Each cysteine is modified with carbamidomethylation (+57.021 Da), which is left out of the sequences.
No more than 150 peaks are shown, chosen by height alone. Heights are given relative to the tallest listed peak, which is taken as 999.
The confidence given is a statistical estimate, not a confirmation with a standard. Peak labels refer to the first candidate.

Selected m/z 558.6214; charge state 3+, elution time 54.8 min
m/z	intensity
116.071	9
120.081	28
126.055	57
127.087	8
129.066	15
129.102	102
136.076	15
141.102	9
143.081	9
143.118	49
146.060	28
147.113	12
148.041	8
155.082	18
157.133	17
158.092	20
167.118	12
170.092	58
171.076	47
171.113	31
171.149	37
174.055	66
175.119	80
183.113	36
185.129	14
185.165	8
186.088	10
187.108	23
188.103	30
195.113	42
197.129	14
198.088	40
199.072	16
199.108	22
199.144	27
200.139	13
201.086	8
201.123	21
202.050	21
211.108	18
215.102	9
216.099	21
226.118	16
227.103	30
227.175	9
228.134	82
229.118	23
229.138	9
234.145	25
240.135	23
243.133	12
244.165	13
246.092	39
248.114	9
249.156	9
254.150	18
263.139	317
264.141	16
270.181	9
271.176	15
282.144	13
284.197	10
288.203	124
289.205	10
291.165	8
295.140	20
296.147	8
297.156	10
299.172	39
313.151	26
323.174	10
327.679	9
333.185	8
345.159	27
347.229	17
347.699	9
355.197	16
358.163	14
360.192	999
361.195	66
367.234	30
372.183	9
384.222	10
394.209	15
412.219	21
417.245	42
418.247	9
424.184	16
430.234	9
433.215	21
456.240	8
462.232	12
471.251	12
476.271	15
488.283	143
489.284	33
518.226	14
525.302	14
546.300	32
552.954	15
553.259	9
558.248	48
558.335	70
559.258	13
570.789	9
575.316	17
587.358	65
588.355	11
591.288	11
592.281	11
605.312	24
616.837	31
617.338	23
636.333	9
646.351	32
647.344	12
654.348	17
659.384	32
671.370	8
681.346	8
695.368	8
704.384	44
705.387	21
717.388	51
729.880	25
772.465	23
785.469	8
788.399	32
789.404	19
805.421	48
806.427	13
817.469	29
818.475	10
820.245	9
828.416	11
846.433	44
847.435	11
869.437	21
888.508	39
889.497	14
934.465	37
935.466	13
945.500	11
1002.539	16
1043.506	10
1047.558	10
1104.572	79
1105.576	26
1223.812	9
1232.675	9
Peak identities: 158.092 is y1-NH3 | 175.119 is y1 | 188.103 is a2 | 198.088 is b2-H2O | 199.072 is b2-NH3 | 216.099 is b2 | 271.176 is y2-NH3 | 288.203 is y2 | 289.205 is y2 M+1 | 295.140 is b3-H2O | 313.151 is b3 | 355.197 is int. PEK | 394.209 is y6-H2O^2+ | 412.219 is int. PEKG | 417.245 is y3 | 418.247 is y3 M+1 | 424.184 is b4-H2O | 488.283 is y4 | 489.284 is y4 M+1 | 518.226 is int. GLEW[Dioxidation] | 525.302 is int. PEKGL | 553.259 is b5-NH3 | 587.358 is y5 | 616.837 is y10^2+ | 617.338 is y10^2+ M+1 | 654.348 is int. PEKGLE | 729.880 is y12^2+ | 788.399 is y6-NH3 | 789.404 is y6-NH3 M+1 | 805.421 is y6 | 806.427 is y6 M+1 | 869.437 is b8 | 934.465 is y7 | 935.466 is y7 M+1 | 1047.558 is y8 | 1104.572 is y9 | 1105.576 is y9 M+1 | 1232.675 is y10
Shortlist: {"QSPEKGLEW[Dioxidation]VAEIR": "highly likely"}
Formula: C73H116N20O25 | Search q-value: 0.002 | Neutral mass: 1672.842 Da

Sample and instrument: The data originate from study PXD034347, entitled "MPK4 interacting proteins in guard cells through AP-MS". Sample: Arabidopsis thaliana. Recorded for this sample: treatment: bait: anti-FLAG immunoprecipitation; extract: anti-FLAG immunoprecipitate. The protease here was trypsin. How were the spectra acquired? On Q Exactive, using HCD.